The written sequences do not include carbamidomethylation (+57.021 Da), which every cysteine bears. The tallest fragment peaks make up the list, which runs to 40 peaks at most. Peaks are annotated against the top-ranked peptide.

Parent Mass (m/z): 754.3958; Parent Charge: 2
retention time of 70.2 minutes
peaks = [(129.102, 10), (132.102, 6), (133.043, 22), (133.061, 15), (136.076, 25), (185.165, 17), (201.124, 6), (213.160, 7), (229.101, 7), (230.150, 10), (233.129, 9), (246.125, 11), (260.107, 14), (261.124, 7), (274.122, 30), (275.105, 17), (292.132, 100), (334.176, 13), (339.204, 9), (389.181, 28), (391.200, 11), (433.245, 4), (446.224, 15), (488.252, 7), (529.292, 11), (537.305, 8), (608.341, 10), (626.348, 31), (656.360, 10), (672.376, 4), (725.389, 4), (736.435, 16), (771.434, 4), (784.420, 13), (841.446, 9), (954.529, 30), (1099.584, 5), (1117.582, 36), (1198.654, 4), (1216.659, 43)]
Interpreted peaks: y2 = 292.132; b11 = 1216.659; b10 = 1117.582; b9 = 954.529; y2-H2O = 274.122; imm Y = 136.076; imm C(cam) = 133.043; b4 = 446.224; int. VC = 260.107; b7 = 784.420; int. GLY = 334.176; y3 = 391.200; b2 = 230.150; b6 = 656.360; b8 = 841.446; int. PIQ = 339.204; y1 = 132.102; b10-H2O = 1099.584; b11-H2O = 1198.654; int. GLYV = 433.245
Assignment: TKTDPIQGLYVCL - high, 99%
Modified residues: only the fixed ones | Elemental formula: C67H110N16O21S | Calculated mass: 1506.7752 Da | Mass error: +1.2 ppm | Matched intensity: 64% | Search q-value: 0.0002 | Protein's organism: Sordaria macrospora | Peptide ends: one end was not made by the enzyme

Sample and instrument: The sample originates from Sordaria macrospora. For digestion, trypsin was used.